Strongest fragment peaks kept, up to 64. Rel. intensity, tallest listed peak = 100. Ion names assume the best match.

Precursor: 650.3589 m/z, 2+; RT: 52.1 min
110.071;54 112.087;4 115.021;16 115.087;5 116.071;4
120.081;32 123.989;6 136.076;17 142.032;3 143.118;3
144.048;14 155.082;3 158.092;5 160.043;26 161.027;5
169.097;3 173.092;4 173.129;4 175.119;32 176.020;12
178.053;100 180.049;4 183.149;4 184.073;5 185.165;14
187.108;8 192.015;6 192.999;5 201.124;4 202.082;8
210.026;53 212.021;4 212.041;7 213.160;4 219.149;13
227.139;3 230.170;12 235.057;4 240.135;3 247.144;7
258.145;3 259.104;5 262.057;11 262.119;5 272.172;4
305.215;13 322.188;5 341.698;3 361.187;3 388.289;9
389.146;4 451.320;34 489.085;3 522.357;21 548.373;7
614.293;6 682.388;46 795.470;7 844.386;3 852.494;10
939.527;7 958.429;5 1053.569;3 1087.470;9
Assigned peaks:
m/z 451.32: y(1) +K[TMTpro]
m/z 522.36: y(2) +A
m/z 682.39: y(3) +C[Carbamidomethyl]
m/z 795.47: y(4) +I
m/z 852.49: y(5) +G
m/z 939.53: y(6) +S
m/z 1053.57: y(7) +N
m/z 247.14: b(2) +VF
m/z 361.19: b(3) +N
m/z 219.15: a(2)
m/z 240.14: internal-SGI-H2O
m/z 258.15: internal-SGI
m/z 259.10: internal-NSG
m/z 120.08: F immonium
m/z 305.22: whole tag
Leading candidate: VFNSGIC[Carbamidomethyl]AK[TMTpro] - firm
Molecular formula: C51[13C]7H95N13[15N]2O16S
Monoisotopic mass: 1298.6977 Da
Mass error: +4.2 ppm
Intensity explained: 28%
Cleavages seen: 7 of 8
Species: Mus musculus
Measured neutral mass: 1298.703 Da

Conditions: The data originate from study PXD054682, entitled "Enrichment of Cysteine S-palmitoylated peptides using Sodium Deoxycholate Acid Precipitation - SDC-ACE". Species listed for the study: Acyrthosiphon pisum and Mus musculus. Experimental condition: material: tissue membrane protein fraction (pooled TMT mix of six tissues); tmt channels: kidney, heart, brain, liver, brown adipose tissue, white adipose tissue (2 replicates each), tissue mixture; extract: SDC-ACE enriched de-palmitoylated peptides; method: TMTpro labelling, high pH RP fractionation, Orbitrap Exploris 480, HCD; fraction: high pH fraction 04. The peptides result from digestion with trypsin. Dissociation method: HCD.